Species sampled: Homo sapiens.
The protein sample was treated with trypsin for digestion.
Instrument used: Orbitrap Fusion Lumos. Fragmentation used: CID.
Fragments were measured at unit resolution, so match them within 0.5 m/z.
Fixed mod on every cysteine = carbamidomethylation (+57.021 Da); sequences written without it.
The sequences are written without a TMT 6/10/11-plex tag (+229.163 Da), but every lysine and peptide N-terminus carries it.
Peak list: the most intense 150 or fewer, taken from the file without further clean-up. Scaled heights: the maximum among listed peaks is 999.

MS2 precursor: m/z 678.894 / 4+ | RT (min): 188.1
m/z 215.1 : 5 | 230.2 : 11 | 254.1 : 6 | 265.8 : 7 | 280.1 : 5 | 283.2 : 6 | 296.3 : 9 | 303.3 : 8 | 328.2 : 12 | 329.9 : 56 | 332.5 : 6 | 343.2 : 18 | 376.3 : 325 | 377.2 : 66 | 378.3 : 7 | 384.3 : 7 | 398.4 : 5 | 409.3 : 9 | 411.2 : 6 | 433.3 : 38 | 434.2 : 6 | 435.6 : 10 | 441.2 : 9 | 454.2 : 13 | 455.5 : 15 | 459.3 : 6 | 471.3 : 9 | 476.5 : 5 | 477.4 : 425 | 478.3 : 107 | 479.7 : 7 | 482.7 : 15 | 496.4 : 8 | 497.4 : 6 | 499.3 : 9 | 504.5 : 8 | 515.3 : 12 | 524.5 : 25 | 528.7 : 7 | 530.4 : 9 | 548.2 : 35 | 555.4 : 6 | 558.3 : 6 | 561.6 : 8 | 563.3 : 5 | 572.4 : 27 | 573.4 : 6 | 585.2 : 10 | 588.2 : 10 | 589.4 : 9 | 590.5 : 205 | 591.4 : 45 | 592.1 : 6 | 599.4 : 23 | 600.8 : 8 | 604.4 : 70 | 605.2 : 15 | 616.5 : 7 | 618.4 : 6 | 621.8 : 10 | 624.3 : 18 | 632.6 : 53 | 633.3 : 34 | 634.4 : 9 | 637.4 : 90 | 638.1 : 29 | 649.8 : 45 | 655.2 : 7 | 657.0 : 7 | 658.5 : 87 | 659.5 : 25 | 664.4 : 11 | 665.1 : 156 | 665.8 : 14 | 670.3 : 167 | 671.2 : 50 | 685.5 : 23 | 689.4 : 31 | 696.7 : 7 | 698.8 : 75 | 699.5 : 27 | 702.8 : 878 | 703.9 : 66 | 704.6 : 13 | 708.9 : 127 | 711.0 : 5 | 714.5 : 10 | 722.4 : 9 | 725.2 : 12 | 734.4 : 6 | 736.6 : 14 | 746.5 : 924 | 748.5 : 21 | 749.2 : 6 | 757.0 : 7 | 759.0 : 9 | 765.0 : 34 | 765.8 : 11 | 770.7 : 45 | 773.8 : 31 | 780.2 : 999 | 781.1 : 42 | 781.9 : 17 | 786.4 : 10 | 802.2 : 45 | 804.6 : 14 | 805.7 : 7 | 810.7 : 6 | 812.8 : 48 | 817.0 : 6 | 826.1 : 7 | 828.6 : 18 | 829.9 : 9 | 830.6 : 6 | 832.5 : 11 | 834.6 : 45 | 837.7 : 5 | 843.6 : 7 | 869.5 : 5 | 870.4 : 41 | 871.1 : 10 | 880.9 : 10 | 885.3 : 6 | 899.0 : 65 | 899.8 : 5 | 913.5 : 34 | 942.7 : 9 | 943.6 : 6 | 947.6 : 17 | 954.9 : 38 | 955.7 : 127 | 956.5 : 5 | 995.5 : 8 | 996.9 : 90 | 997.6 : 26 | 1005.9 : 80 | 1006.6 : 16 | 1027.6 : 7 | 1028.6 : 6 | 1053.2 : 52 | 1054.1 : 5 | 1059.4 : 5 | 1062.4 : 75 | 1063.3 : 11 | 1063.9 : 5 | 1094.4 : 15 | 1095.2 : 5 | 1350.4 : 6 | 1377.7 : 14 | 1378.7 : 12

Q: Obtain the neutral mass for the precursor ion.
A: 2711.547 Da; that is (m/z − 1.00728) times 4.

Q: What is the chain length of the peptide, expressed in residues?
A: 19 amino acid residues.

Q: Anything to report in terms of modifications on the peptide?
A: No reportable modification.

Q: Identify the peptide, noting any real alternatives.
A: QLNHFWEIVVQDGITLITK 99%

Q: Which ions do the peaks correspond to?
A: 376.3: y1 | 477.4: y2 | 590.5: y3 | 708.9: y11(2+) | 765.0: y12(2+) | 812.8: b11(2+) | 870.4: b12(2+) | 1005.9: b15(2+) | 1062.4: b16(2+) | 572.4: y3-H2O | 685.5: y4-H2O | 1053.2: b16-H2O(2+) | 377.2: y1 13C | 478.3: y2 13C | 573.4: y3-H2O 13C | 591.4: y3 13C